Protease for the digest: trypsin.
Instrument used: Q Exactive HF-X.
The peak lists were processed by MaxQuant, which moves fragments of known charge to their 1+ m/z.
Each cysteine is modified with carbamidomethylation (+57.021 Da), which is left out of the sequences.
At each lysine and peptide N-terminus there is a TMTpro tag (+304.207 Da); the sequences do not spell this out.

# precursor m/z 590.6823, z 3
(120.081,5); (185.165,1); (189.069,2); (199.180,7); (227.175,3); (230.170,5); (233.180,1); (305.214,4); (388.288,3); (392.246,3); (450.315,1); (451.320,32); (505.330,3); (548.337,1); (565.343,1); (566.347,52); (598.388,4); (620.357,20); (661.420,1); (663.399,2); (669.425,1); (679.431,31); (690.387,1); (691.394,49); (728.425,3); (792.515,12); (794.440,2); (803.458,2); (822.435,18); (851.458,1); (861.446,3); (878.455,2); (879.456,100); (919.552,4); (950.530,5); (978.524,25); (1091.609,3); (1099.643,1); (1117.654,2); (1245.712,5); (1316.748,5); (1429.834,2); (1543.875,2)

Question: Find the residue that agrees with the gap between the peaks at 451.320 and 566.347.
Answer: A residue mass of 115.027, that of aspartate (D), matches the observed gap of 115.027.

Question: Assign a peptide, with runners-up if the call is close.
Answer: SLDAMGVLLDK (confidence 99%)

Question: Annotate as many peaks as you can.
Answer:
ion	m/z
y1	451.320
y2	566.347
y3	679.431
y4	792.515
b1	392.246
b2	505.330
b3	620.357
b4	691.394
b5	822.435
b6	879.456
b7	978.524
b8	1091.609
y2-H2O	548.337
y3-H2O	661.420
b6-H2O	861.446
a4	663.399
a5	794.440
a6	851.458
a7	950.530
MG internal	189.069
LL-CO internal	199.180
LL internal	227.175
cleaved tag	305.214